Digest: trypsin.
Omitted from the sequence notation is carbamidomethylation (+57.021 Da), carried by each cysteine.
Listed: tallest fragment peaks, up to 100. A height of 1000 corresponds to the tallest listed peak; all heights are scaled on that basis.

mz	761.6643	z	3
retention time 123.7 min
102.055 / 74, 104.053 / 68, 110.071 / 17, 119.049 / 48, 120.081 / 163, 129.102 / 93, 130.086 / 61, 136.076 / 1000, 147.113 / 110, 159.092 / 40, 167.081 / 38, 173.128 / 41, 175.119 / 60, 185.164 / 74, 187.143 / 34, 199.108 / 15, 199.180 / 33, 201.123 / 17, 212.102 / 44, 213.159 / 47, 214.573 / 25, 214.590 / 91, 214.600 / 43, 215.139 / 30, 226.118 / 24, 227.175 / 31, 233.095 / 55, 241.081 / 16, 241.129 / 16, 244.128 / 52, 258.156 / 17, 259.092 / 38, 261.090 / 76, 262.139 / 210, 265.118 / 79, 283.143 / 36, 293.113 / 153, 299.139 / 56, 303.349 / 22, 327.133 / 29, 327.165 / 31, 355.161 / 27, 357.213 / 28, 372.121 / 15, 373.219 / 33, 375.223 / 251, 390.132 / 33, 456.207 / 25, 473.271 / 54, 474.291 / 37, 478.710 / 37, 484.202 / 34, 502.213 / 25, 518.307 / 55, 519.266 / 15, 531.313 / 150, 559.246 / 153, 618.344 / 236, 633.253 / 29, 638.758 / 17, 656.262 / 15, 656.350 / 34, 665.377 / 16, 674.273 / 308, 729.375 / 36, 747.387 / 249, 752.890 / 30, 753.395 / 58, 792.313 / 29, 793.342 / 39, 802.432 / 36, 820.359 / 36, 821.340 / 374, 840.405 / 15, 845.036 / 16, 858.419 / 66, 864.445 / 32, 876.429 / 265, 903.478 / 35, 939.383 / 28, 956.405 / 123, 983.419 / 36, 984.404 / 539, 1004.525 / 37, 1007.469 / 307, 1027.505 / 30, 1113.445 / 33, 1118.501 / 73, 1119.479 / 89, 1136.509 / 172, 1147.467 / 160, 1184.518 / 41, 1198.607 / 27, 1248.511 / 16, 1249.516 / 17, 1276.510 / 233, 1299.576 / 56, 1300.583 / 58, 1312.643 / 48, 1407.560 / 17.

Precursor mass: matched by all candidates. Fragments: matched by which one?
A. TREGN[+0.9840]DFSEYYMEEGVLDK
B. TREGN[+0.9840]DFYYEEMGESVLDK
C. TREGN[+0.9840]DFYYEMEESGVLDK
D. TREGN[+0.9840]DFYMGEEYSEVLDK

Candidate C.

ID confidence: 98%
What each peak is:
136.076: imm. Y
984.404: b_8
821.340: b_7
674.273: b_6
1007.469: y_9
876.429: y_8
375.223: y_3
747.387: y_7
618.344: y_6
1276.510: b_10
262.139: y_2
1136.509: y_10
120.081: imm. F
1147.467: b_9
559.246: b_5
293.113: int YE
531.313: y_5
956.405: a_8
147.113: y_1
129.102: y_1-H2O
1119.479: y_10-NH3
265.118: int YE-CO
261.090: int EM
102.055: imm. E
185.164: int VL-CO
1118.501: y_10-H2O
104.053: imm. M
858.419: y_8-H2O
130.086: y_1-NH3
1300.583: y_11 isotope
1299.576: y_11
299.139: int YY-CO
233.095: int EM-CO
244.128: y_2-H2O
213.159: int VL
793.342: a_7
259.092: int EE
474.291: y_4
729.375: y_7-H2O
390.132: int EME
327.133: int YY
357.213: y_3-H2O
1407.560: b_11
258.156: b_2
638.758: b_10++
1249.516: a_10 isotope
241.081: int EE-H2O
241.129: b_2-NH3
1248.511: a_10
372.121: int EME-H2O
656.262: b_6-H2O